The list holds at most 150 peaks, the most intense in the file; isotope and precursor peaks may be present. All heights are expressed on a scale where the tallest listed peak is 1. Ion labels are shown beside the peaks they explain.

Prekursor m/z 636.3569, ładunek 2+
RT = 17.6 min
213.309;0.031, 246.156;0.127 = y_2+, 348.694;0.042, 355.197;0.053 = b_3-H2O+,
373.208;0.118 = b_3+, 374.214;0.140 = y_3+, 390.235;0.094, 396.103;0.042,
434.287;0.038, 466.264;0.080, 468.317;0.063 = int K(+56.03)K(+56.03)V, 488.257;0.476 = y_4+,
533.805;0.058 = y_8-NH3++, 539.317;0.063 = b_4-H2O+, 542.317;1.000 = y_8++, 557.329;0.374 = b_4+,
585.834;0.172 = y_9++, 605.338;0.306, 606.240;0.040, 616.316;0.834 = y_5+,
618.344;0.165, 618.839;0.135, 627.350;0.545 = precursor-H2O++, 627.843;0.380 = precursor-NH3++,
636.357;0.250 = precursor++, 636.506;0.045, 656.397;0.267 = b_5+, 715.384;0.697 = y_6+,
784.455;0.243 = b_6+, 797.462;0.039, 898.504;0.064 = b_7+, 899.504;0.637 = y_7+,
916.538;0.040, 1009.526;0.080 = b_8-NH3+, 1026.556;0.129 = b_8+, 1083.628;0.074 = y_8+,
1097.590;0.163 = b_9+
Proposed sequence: TSK(+56.03)K(+56.03)VQNQAR - 0.90
Modifications: propionylation on K3 and propionylation on K4; Chemical formula: C53H94N18O18; Error: -0.1 ppm; Explained intensity: 86%; Observed mass: 1270.699 Da; Stretches of unproven order: none

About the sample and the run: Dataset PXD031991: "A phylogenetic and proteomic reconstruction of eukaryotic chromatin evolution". Comparative proteomics of histones and chromatin proteins across eukaryotes and archaea, to map histone post-translational modifications and reconstruct chromatin evolution. Histones were acid-extracted from diverse species and analysed by LC-MS/MS; this deposit holds a single run from Acanthamoeba castellanii. Sample details: organism: Acanthamoeba castellanii; extract: acid-extracted histones. The protein sample was treated with trypsin for digestion. Fragmentation: CID; instrument: Orbitrap Fusion Lumos.